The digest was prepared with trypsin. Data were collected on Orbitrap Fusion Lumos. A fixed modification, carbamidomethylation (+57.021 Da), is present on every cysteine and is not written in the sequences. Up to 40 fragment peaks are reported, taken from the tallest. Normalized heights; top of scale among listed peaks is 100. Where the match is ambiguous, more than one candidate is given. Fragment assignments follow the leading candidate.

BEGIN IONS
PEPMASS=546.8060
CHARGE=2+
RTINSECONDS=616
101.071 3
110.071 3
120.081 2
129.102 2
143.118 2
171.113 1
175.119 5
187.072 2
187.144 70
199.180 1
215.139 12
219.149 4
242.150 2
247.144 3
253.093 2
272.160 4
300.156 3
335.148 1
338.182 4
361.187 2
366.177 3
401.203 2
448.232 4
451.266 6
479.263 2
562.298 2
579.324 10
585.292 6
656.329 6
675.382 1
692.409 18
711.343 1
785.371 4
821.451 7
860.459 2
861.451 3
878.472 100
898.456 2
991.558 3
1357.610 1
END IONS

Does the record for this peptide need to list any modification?
None to report.

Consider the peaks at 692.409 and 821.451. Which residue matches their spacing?
Between the peaks lies a gap of 129.042, matching glutamate (E), for which the residue mass is 129.043.

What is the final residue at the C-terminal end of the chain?
It is arginine (R).

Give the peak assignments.
y_7+ = 878.472, a_2+ = 187.144, y_5+ = 692.409, b_2+ = 215.139, y_4+ = 579.324, y_6+ = 821.451, y_3+ = 451.266, y_1+ = 175.119, y_2+ = 338.182, b_3+ = 272.160, immonium Q = 101.071, y_7-NH3+ = 861.451, y_8+ = 991.558, int(LGE) = 300.156, y_4-NH3+ = 562.298, int(LG-CO) = 143.118, int(GE) = 187.072, b_4+ = 401.203, int(LQ) = 242.150, y_7-H2O+ = 860.459, int(LG) = 171.113, y_5-NH3+ = 675.382

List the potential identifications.
TLGELQLYR
Estimated confidence: 99%
Competing matches: none found

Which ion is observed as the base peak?
m/z 878.472 corresponds to y_7+, i.e. the last 7 residues (GELQLYR), charge 1+.

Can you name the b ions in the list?
b2, b3 and b4.

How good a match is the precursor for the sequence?
By calculation the m/z is 546.8060, which means an error of -0.1 ppm.